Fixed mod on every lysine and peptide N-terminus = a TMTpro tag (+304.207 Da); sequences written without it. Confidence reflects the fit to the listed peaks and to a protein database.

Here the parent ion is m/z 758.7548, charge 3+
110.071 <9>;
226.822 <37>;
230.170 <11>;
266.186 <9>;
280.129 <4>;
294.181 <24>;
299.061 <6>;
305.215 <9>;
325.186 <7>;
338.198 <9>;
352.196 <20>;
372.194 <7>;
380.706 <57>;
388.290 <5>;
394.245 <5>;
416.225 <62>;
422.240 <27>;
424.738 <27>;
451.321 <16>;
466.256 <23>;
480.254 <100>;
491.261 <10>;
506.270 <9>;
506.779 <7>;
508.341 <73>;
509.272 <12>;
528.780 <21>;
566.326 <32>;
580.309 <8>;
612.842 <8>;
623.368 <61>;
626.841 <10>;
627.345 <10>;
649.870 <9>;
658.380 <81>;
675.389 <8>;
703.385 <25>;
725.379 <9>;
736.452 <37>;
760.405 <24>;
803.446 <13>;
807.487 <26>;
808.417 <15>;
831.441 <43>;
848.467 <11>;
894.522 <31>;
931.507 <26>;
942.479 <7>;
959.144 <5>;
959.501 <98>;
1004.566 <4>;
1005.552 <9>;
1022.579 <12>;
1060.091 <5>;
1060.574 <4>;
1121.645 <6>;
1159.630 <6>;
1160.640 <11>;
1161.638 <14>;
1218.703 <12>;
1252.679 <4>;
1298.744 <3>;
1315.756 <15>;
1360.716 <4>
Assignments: y1 +K at 451.321 | y2 +G at 508.341 | y3 +D at 623.368 | y4 +L at 736.452 | y5 +A at 807.487 | y6 +S at 894.522 | y7 +Q at 1022.579 | y8 +V at 1121.645 | y9 +P at 1218.703 | y10 +P at 1315.756 | y10²⁺ at 658.380 | b2 +FN at 566.326 | b3 +H at 703.385 | b3²⁺ at 352.196 | b4 +G at 760.405 | b4²⁺ at 380.706 | b5 +A at 831.441 | b5²⁺ at 416.225 | b6 +Q at 959.501 | b6²⁺ at 480.254 | b7²⁺ +P at 528.780 | b9 +PV at 1252.679 | b9²⁺ at 626.841 | y7-H2O at 1004.566 | y7-NH3 at 1005.552 | y10-NH3²⁺ at 649.870 | b4-NH3²⁺ at 372.194 | b6-NH3 at 942.479 | b11-H2O²⁺ at 725.379 | a3 at 675.389 | a5 at 803.446 | a6 at 931.507 | internal PPV at 294.181 | internal PVQ at 325.186 | internal QPPV at 422.240 | internal PPVQS at 509.272 | internal PPVQSA at 580.309 | imm(H) at 110.071 | intact tag at 305.215 | b9²⁺ isotope at 627.345
Possible peptides:
1. FNHGAQPPVQSALDGK - 99%
Mods: only the fixed ones
Monoisotopic mass: 2273.2414 Da
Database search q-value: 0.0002

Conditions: The digesting enzyme was trypsin. Acquired on Orbitrap Fusion Lumos.